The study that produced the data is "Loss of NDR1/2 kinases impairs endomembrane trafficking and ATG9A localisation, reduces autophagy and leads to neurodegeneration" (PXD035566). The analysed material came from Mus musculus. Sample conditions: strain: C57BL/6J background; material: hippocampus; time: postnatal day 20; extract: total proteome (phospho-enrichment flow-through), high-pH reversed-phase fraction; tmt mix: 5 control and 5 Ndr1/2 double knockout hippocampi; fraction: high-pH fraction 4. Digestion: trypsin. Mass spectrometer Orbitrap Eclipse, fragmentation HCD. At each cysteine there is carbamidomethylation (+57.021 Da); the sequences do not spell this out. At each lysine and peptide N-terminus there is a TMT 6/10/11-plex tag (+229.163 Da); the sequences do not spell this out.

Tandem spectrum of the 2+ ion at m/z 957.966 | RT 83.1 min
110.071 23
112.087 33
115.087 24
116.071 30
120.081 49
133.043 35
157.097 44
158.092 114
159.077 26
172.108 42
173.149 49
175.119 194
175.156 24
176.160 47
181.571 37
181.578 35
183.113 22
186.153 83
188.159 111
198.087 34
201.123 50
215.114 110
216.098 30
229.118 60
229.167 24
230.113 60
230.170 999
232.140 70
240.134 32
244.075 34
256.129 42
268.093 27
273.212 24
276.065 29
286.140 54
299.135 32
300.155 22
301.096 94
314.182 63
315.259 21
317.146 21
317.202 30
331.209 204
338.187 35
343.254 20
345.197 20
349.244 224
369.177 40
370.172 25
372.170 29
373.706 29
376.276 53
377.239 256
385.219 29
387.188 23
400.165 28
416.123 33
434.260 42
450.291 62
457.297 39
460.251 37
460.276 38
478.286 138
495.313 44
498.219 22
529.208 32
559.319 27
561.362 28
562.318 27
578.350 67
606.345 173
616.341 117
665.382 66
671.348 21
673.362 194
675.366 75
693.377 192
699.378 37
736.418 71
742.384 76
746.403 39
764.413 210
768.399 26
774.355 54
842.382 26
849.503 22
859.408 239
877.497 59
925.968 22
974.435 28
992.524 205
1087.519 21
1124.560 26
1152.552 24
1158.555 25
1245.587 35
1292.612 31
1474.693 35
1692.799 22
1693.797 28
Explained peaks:
175.119 → y1
232.140 → y2
331.209 → y3
460.251 → y4
559.319 → y5
616.341 → y6
377.239 → b1
478.286 → b2
606.345 → b3
693.377 → b4
764.413 → b5
877.497 → b6
992.524 → b7
1152.552 → b8
158.092 → y1-NH3
215.114 → y2-NH3
314.182 → y3-NH3
699.378 → y7-CH4SO
859.408 → y8-CH4SO
974.435 → y9-CH4SO
1087.519 → y10-CH4SO
1158.555 → y11-CH4SO
1245.587 → y12-CH4SO
1474.693 → y14-CH4SO
460.276 → b2-H2O
675.366 → b4-H2O
746.403 → b5-H2O
1292.612 → b10-CH4SO
349.244 → a1
450.291 → a2
578.350 → a3
665.382 → a4
736.418 → a5
849.503 → a6
1124.560 → a8
925.968 → p-CH4SO++
157.097 → int(GV)
159.077 → int(SA)
198.087 → int(QS-H2O)
201.123 → int(LD-CO)
216.098 → int(QS)
229.118 → int(LD)
230.113 → int(TQ)
276.065 → int(DC)
286.140 → int(GVE)
299.135 → int(TQS-H2O)
300.155 → int(ALD)
317.146 → int(TQS)
387.188 → int(SALD)
112.087 → immonium R-NH3
120.081 → immonium F
133.043 → immonium C(cam)
230.170 → intact tag
Suggested sequence: FTQSALDCM[+15.9949]GVEVGR (prob. 0.99)
Explained intensity: 73%
Source protein: Dynactin subunit 1 (Dctn1, O08788)
Location: 752-766
Protein's organism: Mus musculus
Order not shown by the fragments: none